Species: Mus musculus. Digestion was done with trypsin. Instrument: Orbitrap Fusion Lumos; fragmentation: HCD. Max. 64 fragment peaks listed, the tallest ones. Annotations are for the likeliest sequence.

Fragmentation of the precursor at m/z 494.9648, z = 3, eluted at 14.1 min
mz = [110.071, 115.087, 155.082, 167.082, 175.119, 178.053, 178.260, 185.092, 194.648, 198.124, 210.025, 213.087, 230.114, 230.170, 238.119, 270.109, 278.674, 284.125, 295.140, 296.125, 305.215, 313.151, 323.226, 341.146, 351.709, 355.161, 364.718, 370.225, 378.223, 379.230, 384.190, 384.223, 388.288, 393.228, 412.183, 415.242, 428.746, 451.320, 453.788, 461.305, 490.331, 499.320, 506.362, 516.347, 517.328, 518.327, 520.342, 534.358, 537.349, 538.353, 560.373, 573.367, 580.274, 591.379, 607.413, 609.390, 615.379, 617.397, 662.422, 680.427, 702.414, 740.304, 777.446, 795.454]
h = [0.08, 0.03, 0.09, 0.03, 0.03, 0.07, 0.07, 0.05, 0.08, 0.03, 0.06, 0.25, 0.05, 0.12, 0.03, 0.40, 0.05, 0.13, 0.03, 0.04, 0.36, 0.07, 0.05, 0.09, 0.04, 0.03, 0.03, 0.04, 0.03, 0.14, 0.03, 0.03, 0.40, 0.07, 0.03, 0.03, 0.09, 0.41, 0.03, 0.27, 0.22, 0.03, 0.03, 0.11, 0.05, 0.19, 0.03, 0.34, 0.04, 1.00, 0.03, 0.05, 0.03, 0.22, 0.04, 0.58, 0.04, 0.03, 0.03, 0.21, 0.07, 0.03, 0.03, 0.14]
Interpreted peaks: y1 +K[+304.2071] 451.320; y2 +S 538.353; y3 +A 609.390; y4 +A 680.427; y5 +D 795.454; b2 +TK[+304.2071] 534.358; b3 +G 591.379; y2-H2O 520.342; y4-H2O 662.422; y5-H2O 777.446; b2-H2O 516.347; b2-NH3 517.328; b3-H2O 573.367; b5-H2O++ 393.228; b6-H2O++ 428.746; a2 506.362; GP internal 155.082; PD-CO internal 185.092; PD internal 213.087; AAS internal 230.114; GPD internal 270.109; PDA internal 284.125; GPDA internal 341.146; PDAA internal 355.161; K[+304.2071]G internal 490.331; K[+304.2071]GPD internal 702.414; intact tag 305.215
Proposed peptide: TK[+304.2071]GPDAASK[+304.2071], probability 0.99
Molecular formula: C52[13C]14H113N13[15N]4O20; Error: +1.8 ppm; Intensity explained: 68%; Cleavages seen: 7 of 8; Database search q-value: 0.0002